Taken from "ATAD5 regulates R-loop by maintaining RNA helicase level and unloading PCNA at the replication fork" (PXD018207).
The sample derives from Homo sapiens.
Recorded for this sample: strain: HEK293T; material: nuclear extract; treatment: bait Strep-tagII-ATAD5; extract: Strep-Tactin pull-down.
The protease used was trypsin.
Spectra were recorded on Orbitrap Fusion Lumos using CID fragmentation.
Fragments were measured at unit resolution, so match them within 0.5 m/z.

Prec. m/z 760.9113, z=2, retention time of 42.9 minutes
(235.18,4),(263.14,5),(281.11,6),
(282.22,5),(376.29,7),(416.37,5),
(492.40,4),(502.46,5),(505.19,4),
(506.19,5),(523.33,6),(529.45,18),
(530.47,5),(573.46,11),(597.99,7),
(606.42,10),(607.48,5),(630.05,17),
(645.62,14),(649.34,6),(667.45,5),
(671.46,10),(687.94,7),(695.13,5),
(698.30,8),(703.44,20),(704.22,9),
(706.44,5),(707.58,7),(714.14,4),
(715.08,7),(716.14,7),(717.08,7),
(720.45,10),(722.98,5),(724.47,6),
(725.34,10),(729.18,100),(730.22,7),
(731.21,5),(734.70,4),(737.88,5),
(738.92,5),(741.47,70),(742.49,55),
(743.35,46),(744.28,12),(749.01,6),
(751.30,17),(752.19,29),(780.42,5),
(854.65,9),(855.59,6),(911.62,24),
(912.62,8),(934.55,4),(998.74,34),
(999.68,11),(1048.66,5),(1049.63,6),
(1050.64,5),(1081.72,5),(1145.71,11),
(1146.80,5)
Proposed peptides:
1. DFLM[Oxidation]SGLPDLLKR | very high, 99%
Formula: C68H113N17O20S
Error: +0.8 ppm
Backbone bonds with an ion: 9 of 12
Precursor neutral mass: 1519.808 Da
Residues the ladder does not order: P8-D9, L11-R13
What each peak is:
ion	m/z
a2	235.18
b2	263.14
b3	376.29
y3	416.37
b4-H2O	505.19
b4	523.33
y4	529.45
y4 M+1	530.47
y10++	573.46
y11++	630.05
b6-H2O	649.34
b6	667.45
y12++	703.44
y6-NH3	724.47
y6	741.47
precursor-H2O++	752.19
b7	780.42
y7	854.65
y7 M+1	855.59
y8	911.62
y8 M+1	912.62
y9	998.74
y9 M+1	999.68
y10	1145.71
y10 M+1	1146.80